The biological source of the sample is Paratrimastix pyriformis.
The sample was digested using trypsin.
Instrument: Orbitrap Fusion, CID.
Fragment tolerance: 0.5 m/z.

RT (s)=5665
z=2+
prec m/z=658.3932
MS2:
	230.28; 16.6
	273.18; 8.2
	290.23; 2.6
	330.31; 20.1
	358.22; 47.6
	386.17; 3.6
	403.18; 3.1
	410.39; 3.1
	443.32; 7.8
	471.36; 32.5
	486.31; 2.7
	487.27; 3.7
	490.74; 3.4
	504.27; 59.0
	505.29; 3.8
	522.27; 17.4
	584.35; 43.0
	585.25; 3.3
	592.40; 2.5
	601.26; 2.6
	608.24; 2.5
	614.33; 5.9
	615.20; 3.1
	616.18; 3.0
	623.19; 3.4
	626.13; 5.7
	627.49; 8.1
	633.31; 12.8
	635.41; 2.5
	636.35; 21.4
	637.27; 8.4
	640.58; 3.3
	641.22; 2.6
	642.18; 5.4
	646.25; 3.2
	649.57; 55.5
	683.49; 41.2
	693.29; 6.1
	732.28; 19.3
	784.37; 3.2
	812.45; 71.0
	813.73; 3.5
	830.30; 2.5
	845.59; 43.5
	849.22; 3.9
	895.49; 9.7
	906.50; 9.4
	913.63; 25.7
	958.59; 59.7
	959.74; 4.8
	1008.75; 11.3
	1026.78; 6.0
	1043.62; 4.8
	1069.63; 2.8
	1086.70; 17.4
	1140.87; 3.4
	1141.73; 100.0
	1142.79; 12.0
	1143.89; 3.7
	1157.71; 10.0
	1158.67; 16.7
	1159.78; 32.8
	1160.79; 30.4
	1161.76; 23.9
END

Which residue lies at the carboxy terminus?
Residue: arginine (R).

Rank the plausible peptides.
{"[+229.1629]-QILVETIDR": "99%"}

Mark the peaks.
290.23 (y2), 403.18 (y3), 504.27 (y4), 633.31 (y5), 732.28 (y6), 845.59 (y7), 958.59 (y8), 358.22 (b1), 471.36 (b2), 584.35 (b3), 683.49 (b4), 812.45 (b5), 913.63 (b6), 1026.78 (b7), 1141.73 (b8), 273.18 (y2-NH3), 386.17 (y3-NH3), 486.31 (y4-H2O), 487.27 (y4-NH3), 895.49 (b6-H2O), 1008.75 (b7-H2O), 330.31 (a1), 443.32 (a2), 649.57 (parent-H2O++), 505.29 (y4 iso1), 585.25 (b3 iso1), 959.74 (y8 iso1), 1142.79 (b8 iso1)

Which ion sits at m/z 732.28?
m/z 732.28 is assigned as y6, that is, the last 6 residues (VETIDR), charge 1+.